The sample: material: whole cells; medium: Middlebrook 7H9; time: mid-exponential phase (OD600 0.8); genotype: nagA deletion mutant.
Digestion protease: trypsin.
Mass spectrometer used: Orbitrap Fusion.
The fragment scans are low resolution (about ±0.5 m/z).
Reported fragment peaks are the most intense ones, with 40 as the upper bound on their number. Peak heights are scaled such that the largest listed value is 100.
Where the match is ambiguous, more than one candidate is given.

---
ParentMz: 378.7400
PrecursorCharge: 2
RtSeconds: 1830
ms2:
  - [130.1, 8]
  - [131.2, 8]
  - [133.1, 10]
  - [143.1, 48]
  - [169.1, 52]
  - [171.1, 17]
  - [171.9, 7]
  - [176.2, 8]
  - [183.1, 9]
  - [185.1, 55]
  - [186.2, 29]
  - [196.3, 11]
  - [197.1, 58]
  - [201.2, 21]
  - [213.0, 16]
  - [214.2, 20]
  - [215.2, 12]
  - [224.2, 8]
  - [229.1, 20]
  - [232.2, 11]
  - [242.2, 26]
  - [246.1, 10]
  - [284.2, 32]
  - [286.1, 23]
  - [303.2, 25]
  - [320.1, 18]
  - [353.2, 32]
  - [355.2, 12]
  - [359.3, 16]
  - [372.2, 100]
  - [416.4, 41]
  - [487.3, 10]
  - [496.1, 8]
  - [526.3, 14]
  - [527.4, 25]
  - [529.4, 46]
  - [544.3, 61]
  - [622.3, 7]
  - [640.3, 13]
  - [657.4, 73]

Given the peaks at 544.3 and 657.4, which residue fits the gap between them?
The separation is 113.1, consistent with leucine or isoleucine (L/I) at residue mass 113.1.

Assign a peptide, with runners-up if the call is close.
VLQLAGR
P(correct): 99%

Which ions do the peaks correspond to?
ion	m/z
y6	657.4
y5	544.3
a2	185.1
y4	416.4
y3	303.2
y3-NH3	286.1
y2-H2O	214.2
b2	213.0
y5-H2O	526.3
y2	232.2

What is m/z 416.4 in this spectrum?
At m/z 416.4: y4, corresponding to the last 4 residues (LAGR), charge 1+.